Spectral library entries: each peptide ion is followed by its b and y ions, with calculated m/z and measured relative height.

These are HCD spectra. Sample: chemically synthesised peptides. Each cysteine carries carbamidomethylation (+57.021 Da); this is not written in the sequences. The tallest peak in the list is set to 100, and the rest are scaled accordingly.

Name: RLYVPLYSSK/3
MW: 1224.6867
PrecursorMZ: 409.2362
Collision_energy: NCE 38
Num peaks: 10
147.1128 51 y(1)
234.1448 39 y(2)
270.1924 34 b(2)
321.1768 43 y(3)
347.6921 4 y(6)^2+
433.2558 100 b(3)
484.2402 39 y(4)
532.3242 66 b(4)
597.3243 20 y(5)
694.3770 14 y(6)

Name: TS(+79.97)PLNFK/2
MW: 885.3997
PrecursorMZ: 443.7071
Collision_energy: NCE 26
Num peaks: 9
147.1128 14 y(1)
269.0533 63 b(2)
294.1812 12 y(2)
309.6841 25 y(5)^2+
408.2242 20 y(3)
479.1902 1 b(4)
521.3082 19 y(4)
618.3610 100 y(5)
785.3593 6 y(6)

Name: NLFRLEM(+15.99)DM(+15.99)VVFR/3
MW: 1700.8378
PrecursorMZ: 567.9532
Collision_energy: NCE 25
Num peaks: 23
175.1190 3 y(1)
228.1343 11 b(2)
322.1874 6 y(2)
334.1834 2 y(5)^2+
375.2027 2 b(3)
391.6969 1 y(6)^2+
421.2558 17 y(3)
465.2146 3 y(7)^2+
518.2501 4 b(8)^2+
520.3242 12 y(4)
531.3038 1 b(4)
591.7678 5 b(9)^2+
641.3019 1 b(10)^2+
644.3879 2 b(5)
664.3285 10 y(10)^2+
667.3596 4 y(5)
737.8627 100 y(11)^2+
773.4304 3 b(6)
782.3865 6 y(6)
794.4047 7 y(12)^2+
920.4658 1 b(7)
929.4219 2 y(7)
1035.4928 2 b(8)

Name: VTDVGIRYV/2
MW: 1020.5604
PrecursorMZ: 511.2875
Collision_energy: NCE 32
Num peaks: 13
118.0863 1 y(1)
201.1234 24 b(2)
281.1496 2 y(2)
316.1503 24 b(3)
353.7159 2 y(6)^2+
437.2507 9 y(3)
550.3348 9 y(4)
607.3562 92 y(5)
706.4246 57 y(6)
741.4254 3 b(7)
821.4516 100 y(7)
904.4887 5 b(8)
922.4993 47 y(8)

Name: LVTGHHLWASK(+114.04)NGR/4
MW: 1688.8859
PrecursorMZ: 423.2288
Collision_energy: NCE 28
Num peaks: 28
175.1190 23 y(1)
213.1598 65 b(2)
232.1404 32 y(2)
294.6642 10 y(4)^2+
323.1770 9 b(6)^2+
338.1803 34 y(5)^2+
339.1873 4 b(9)^3+
346.1833 88 y(3)
373.6988 26 y(6)^2+
440.5620 15 y(10)^3+
459.5692 6 y(11)^3+
466.7385 16 y(7)^2+
472.7587 10 b(8)^2+
493.2518 85 y(12)^3+
508.2773 22 b(9)^2+
526.2745 34 y(13)^3+
551.7933 6 b(10)^2+
588.3212 32 y(4)
591.8100 23 y(9)^2+
645.3467 31 b(6)
660.3394 35 y(10)^2+
675.3533 100 y(5)
688.8502 40 y(11)^2+
739.3740 40 y(12)^2+
746.3904 83 y(6)
758.4308 6 b(7)
932.4697 21 y(7)
1045.5537 10 y(8)

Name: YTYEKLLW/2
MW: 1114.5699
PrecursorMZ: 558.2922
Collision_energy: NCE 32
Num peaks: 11
205.0972 100 y(1)
265.1183 76 b(2)
318.1812 23 y(2)
557.2242 13 b(4)
559.3602 34 y(4)
685.3192 7 b(5)
688.4028 41 y(5)
798.4033 42 b(6)
851.4662 83 y(6)
911.4873 32 b(7)
952.5139 31 y(7)

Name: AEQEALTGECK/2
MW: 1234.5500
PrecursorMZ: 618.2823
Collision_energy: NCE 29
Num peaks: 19
147.1128 8 y(1)
201.0870 50 b(2)
307.1435 39 y(2)
329.1456 38 b(3)
354.1733 2 y(6)^2+
436.1860 6 y(3)
458.1881 15 b(4)
493.2075 59 y(4)
518.2424 16 y(9)^2+
529.2253 13 b(5)
582.7637 2 y(10)^2+
594.2552 100 y(5)
642.3093 6 b(6)
707.3392 70 y(6)
743.3570 3 b(7)
778.3763 87 y(7)
907.4189 75 y(8)
1035.4775 42 y(9)
1164.5201 1 y(10)

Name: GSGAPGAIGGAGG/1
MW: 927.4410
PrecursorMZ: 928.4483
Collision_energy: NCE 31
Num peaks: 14
204.0979 2 y(3)
261.1194 2 y(4)
273.1194 3 b(4)
318.1408 9 y(5)
427.1936 2 b(6)
431.2249 15 y(6)
498.2307 16 b(7)
502.2620 4 y(7)
611.3148 15 b(8)
656.3362 100 y(9)
668.3362 4 b(9)
725.3577 7 b(10)
727.3734 5 y(10)
796.3948 7 b(11)

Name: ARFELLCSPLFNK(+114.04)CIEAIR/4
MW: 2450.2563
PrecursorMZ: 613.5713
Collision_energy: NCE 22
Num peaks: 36
175.1190 10 y(1)
252.6319 1 b(4)^2+
288.2030 4 y(2)
301.1870 2 y(5)^2+
309.1739 3 b(5)^2+
359.2401 26 y(3)
365.7159 15 b(6)^2+
381.2024 2 y(6)^2+
445.7313 12 b(7)^2+
488.2827 40 y(4)
492.2660 19 y(11)^3+
502.2713 5 y(7)^2+
504.2565 19 b(4)
521.2767 7 y(12)^3+
537.7737 2 b(9)^2+
559.2928 7 y(8)^2+
564.2960 1 b(13)^3+
574.6202 5 y(13)^3+
594.3157 2 b(10)^2+
601.3668 17 y(5)
617.3406 76 b(5)
632.8270 16 y(9)^2+
689.3690 9 y(10)^2+
724.8714 3 b(12)^2+
730.4246 58 b(6)
737.8954 100 y(11)^2+
761.3975 13 y(6)
781.4114 39 y(12)^2+
845.9403 1 b(13)^2+
861.4267 15 y(13)^2+
890.4553 11 b(7)
925.9556 1 b(14)^2+
977.4873 14 b(8)
1003.5353 3 y(7)
1117.5782 6 y(8)
1187.6241 2 b(10)

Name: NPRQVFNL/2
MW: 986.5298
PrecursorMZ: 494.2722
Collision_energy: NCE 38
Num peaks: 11
132.1019 31 y(1)
246.1448 26 y(2)
248.6350 25 b(4)^2+
298.1692 6 b(5)^2+
368.2041 37 b(3)
371.7034 2 b(6)^2+
496.2627 92 b(4)
595.3311 100 b(5)
742.3995 60 b(6)
776.4413 3 y(6)
856.4424 29 b(7)

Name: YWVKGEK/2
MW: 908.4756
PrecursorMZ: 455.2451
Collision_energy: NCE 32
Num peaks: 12
147.1128 21 y(1)
276.1554 3 y(2)
333.1768 46 y(3)
350.1499 40 b(2)
373.7134 16 y(6)^2+
449.2183 2 b(3)
461.2718 39 y(4)
560.3402 100 y(5)
577.3133 2 b(4)
634.3348 1 b(5)
746.4196 41 y(6)
763.3774 5 b(6)

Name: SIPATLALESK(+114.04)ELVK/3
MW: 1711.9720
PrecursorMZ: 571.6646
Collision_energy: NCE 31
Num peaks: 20
147.1128 30 y(1)
201.1234 37 b(2)
246.1812 14 y(2)
359.2653 7 y(3)
409.2425 15 y(6)^2+
473.7638 3 y(7)^2+
488.3079 12 y(4)
530.3058 5 y(8)^2+
565.8244 4 y(9)^2+
672.8903 11 y(11)^2+
708.4089 8 y(12)^2+
730.4457 12 y(5)
756.9352 100 y(13)^2+
817.4778 52 y(6)
946.5204 42 y(7)
1059.6045 35 y(8)
1130.6416 31 y(9)
1243.7256 5 y(10)
1344.7733 8 y(11)
1415.8104 3 y(12)

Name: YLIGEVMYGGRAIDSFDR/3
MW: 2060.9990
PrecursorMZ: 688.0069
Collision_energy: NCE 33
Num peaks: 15
175.1190 28 y(1)
277.1547 47 b(2)
524.2463 37 y(4)
547.2729 6 y(10)^2+
628.8046 10 y(11)^2+
639.2733 2 y(5)
694.3248 21 y(12)^2+
712.3738 1 b(13)^2+
743.8590 29 y(13)^2+
806.4117 1 b(7)
808.3803 13 y(14)^2+
823.3945 4 y(7)
836.8911 99 y(15)^2+
893.4330 100 y(16)^2+
949.9751 10 y(17)^2+